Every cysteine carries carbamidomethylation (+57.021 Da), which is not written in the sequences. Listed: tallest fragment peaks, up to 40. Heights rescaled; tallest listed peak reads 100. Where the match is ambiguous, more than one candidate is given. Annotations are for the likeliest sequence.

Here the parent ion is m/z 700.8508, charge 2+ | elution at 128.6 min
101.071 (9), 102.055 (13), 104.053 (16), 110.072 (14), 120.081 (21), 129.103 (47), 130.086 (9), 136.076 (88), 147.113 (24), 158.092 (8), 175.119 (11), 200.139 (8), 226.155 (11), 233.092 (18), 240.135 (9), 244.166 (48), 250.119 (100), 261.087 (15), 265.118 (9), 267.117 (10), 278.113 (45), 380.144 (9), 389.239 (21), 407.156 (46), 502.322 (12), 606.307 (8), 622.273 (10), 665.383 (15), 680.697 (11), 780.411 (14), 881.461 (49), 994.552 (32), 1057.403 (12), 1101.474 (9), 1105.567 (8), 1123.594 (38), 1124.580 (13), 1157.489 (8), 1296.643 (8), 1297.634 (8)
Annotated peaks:
mz,ion
147.113,y1
389.239,y3
502.322,y4
665.383,y5
780.411,y6
881.461,y7
994.552,y8
1123.594,y9
278.113,b2
407.156,b3
129.103,y1-H2O
130.086,y1-NH3
1105.567,y9-H2O
261.087,b2-NH3
250.119,a2
380.144,int(TDY)
102.055,E immonium
136.076,Y immonium
Assignment: NYEITDYLLEK (prob. 99%)
Modifications: none
Calculated mass: 1399.6871 Da
Precursor error: -0.0 ppm
Matched intensity: 68%
Bond coverage: 8 of 10
Protein: Lipid II isoglutaminyl synthase (glutamine-hydrolyzing) subunit GatD (gatD, A0A0H3JN63)
Protein positions: 196-206
Protein's organism: Staphylococcus aureus
Neutral mass: 1399.687 Da

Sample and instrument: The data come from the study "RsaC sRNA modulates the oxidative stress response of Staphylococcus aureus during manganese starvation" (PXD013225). The sample is from Staphylococcus aureus. The enzyme used for digestion was trypsin.